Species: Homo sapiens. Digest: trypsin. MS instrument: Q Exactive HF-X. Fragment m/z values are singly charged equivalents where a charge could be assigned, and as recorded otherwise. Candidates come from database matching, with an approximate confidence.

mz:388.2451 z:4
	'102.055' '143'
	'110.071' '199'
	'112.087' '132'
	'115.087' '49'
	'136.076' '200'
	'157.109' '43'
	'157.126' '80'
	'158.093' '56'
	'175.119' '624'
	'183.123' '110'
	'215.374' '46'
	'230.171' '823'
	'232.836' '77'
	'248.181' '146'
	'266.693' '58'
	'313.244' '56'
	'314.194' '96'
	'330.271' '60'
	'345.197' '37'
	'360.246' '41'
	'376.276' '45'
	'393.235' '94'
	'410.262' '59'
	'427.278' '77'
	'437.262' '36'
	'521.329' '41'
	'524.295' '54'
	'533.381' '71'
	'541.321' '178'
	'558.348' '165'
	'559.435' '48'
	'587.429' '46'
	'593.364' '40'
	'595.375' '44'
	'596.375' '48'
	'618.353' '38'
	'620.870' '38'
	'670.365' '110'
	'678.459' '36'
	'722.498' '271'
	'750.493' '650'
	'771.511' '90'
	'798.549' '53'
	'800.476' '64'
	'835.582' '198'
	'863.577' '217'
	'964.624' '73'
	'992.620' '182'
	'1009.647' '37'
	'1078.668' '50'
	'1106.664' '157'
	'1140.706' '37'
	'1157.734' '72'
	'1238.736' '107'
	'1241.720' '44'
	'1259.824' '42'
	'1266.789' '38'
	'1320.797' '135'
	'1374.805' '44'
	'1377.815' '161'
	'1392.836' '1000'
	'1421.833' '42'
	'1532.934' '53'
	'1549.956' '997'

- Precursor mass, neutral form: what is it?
  The value is 1548.951 Da, the product of (m/z − 1.00728) and 4.

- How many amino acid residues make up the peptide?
  Residue count: 8.

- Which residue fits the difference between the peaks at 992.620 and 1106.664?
  A difference of 114.044 is observed; it matches asparagine (N), residue mass 114.043.

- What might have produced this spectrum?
  (+229.16)-YK(+229.16)IENIRR, probability 0.99

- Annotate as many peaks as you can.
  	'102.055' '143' imm E
	'110.071' '199' ?
	'112.087' '132' imm R-NH3
	'115.087' '49' ?
	'136.076' '200' imm Y
	'157.109' '43' y1-H2O
	'157.126' '80' ?
	'158.093' '56' y1-NH3
	'175.119' '624' y1
	'183.123' '110' ?
	'215.374' '46' ?
	'230.171' '823' intact tag
	'232.836' '77' ?
	'248.181' '146' ?
	'266.693' '58' ?
	'313.244' '56' ?
	'314.194' '96' y2-NH3
	'330.271' '60' ?
	'345.197' '37' ?
	'360.246' '41' ?
	'376.276' '45' ?
	'393.235' '94' b1
	'410.262' '59' ?
	'427.278' '77' y3-NH3
	'437.262' '36' ?
	'521.329' '41' ?
	'524.295' '54' ?
	'533.381' '71' ?
	'541.321' '178' y4-NH3
	'558.348' '165' y4
	'559.435' '48' ?
	'587.429' '46' ?
	'593.364' '40' ?
	'595.375' '44' ?
	'596.375' '48' ?
	'618.353' '38' ?
	'620.870' '38' ?
	'670.365' '110' y5-NH3
	'678.459' '36' ?
	'722.498' '271' a2
	'750.493' '650' b2
	'771.511' '90' ?
	'798.549' '53' ?
	'800.476' '64' y6
	'835.582' '198' a3
	'863.577' '217' b3
	'964.624' '73' a4
	'992.620' '182' b4
	'1009.647' '37' ?
	'1078.668' '50' a5
	'1106.664' '157' b5
	'1140.706' '37' y7-NH3
	'1157.734' '72' y7
	'1238.736' '107' ?
	'1241.720' '44' ?
	'1259.824' '42' ?
	'1266.789' '38' ?
	'1320.797' '135' ?
	'1374.805' '44' ?
	'1377.815' '161' ?
	'1392.836' '1000' ?
	'1421.833' '42' ?
	'1532.934' '53' ?
	'1549.956' '997' precursor

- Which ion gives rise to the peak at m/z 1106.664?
  The ion b5 accounts for m/z 1106.664: the first 5 residues (YKIEN), charge 1+.

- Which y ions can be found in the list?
  y1, y4, y6 and y7.